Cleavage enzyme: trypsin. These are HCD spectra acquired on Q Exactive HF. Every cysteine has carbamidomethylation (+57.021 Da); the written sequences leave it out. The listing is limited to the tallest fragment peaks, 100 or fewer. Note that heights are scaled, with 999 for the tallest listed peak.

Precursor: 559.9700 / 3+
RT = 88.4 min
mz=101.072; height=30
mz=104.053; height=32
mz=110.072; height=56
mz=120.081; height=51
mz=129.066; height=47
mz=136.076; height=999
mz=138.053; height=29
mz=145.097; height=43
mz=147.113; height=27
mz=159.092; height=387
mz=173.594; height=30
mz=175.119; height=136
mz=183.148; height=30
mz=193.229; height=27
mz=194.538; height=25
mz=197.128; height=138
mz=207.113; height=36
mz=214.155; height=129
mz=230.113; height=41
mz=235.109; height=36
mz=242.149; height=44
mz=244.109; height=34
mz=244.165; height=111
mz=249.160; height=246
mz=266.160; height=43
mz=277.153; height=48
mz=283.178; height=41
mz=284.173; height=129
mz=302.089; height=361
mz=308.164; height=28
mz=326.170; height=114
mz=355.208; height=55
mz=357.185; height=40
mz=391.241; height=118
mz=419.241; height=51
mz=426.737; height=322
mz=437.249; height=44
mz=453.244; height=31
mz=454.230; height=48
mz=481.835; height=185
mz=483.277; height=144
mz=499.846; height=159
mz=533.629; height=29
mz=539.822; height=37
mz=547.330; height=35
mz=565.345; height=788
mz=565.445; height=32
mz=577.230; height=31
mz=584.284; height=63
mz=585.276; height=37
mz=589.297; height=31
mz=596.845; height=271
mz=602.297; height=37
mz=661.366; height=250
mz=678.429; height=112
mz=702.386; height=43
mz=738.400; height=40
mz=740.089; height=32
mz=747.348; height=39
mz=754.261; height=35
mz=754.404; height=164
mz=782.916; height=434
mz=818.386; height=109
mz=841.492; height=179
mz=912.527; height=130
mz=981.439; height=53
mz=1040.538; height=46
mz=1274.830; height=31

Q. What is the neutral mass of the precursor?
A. (m/z − 1.00728) × 3 = 1676.888 Da.

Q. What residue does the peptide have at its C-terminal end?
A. That is arginine (R).

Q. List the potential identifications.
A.
* LGWENLLPPRTPER (prob. 90%)

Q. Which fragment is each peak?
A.
159.092 imm W
175.119 y1
426.737 y7^2
483.277 y8^2
539.822 y9^2
596.845 y10^2
661.366 y11^2
754.404 y12^2
782.916 y13^2
Likely also present: QITAGMYAYLPLAHK/3 at m/z 559.63, with y1 147.113, b2 242.149, y2 284.173, y3 355.208, y5 565.345, b6 602.297, y6 678.429, y7 841.492, y8 912.527